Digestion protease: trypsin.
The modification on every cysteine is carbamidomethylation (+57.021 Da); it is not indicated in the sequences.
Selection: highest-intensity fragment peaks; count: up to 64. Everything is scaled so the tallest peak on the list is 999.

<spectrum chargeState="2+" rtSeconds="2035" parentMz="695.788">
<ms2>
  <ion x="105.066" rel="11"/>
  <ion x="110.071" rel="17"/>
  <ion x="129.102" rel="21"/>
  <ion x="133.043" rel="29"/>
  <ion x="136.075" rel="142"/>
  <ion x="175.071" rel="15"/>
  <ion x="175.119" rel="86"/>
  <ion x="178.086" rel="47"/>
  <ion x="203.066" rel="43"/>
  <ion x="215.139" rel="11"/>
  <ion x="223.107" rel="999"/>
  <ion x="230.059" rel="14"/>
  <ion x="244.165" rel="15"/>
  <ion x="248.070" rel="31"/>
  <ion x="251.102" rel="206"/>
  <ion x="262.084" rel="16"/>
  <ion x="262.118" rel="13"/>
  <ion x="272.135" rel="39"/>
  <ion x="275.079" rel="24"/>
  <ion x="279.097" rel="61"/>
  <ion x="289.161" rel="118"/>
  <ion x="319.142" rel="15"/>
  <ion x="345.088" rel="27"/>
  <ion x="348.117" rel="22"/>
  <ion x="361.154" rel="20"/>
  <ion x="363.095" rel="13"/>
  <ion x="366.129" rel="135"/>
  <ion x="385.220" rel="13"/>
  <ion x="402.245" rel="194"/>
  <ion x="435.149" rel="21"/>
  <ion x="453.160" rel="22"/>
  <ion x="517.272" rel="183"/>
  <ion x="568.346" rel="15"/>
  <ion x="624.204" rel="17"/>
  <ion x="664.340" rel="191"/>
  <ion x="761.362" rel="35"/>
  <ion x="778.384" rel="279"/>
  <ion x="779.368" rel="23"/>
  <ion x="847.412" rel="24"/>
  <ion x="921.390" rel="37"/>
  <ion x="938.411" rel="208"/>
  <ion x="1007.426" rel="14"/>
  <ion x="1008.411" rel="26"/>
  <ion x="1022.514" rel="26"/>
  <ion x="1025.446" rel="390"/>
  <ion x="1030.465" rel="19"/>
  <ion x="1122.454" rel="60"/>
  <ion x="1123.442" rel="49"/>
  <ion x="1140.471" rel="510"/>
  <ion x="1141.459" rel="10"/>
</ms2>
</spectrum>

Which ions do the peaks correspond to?
175.119 → y1
289.161 → y2
402.245 → y3
517.272 → y4
664.340 → y5
778.384 → y6
938.411 → y7
1025.446 → y8
1140.471 → y9
251.102 → b2
366.129 → b3
453.160 → b4
272.135 → y2-NH3
385.220 → y3-NH3
761.362 → y6-NH3
921.390 → y7-NH3
1007.426 → y8-H2O
1008.411 → y8-NH3
1122.454 → y9-H2O
1123.442 → y9-NH3
348.117 → b3-H2O
435.149 → b4-H2O
223.107 → a2
175.071 → int DS-CO
203.066 → int DS
230.059 → int SC-H2O
248.070 → int SC
262.118 → int NF
275.079 → int CN
279.097 → int YD
345.088 → int DSC-H2O
363.095 → int DSC
133.043 → immonium C(cam)
136.075 → immonium Y

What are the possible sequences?
SYDSCNFDINR
Assignment confidence: confident
Other contenders: -

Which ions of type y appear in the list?
y1, y2, y3, y4, y5, y6, y7, y8 and y9.

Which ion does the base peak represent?
The ion a2 accounts for m/z 223.107: the first 2 residues (SY), charge 1+, minus CO.

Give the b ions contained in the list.
b2, b3 and b4.

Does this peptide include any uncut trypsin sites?
Missed cleavages: none.